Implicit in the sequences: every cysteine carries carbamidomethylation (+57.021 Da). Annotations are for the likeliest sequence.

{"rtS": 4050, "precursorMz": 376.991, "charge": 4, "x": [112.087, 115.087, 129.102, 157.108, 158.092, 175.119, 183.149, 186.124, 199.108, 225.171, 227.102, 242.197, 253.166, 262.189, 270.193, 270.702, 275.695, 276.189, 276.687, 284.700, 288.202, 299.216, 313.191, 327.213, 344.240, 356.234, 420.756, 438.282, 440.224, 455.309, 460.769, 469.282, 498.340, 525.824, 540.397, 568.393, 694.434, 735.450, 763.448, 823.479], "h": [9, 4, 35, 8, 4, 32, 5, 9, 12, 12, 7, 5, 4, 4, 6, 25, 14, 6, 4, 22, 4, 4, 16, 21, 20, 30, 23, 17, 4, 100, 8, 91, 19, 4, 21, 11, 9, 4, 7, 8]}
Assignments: 175.119: y1 | 288.202: y2 | 498.340: y4 | 356.234: y6++ | 420.756: y7++ | 469.282: y8++ | 313.191: y8+++ | 525.824: y9++ | 270.193: b2 | 327.213: b3 | 455.309: b4 | 568.393: b5 | 284.700: b5++ | 157.108: y1-H2O | 158.092: y1-NH3 | 694.434: y6-NH3 | 823.479: y7-NH3 | 460.769: y8-NH3++ | 253.166: b2-NH3 | 438.282: b4-NH3 | 275.695: b5-H2O++ | 276.189: b5-NH3++ | 242.197: a2 | 299.216: a3 | 540.397: a5 | 186.124: int GK | 199.108: int PE-CO | 227.102: int PE | 440.224: int PEGR | 112.087: R-NH3 immonium
Match: RIGKLPEGRPLLR (confidence 99%)
Modified residues: none | Elemental formula: C67H121N23O16 | Calculated mass: 1503.9362 Da | Share of listed intensity explained: 81% | Backbone bonds with an ion: 9 of 12 | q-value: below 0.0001 | Residues whose order the peaks leave open: R1-I2, G8-R9, P10-L11

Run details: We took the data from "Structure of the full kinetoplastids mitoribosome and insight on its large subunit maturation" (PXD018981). Species listed for the study: Leishmania tarentolae and Trypanosoma cruzi cruzi. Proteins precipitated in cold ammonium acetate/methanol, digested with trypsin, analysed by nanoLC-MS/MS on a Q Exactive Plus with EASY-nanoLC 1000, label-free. Proteins were cut into peptides with trypsin. Frag. method: HCD.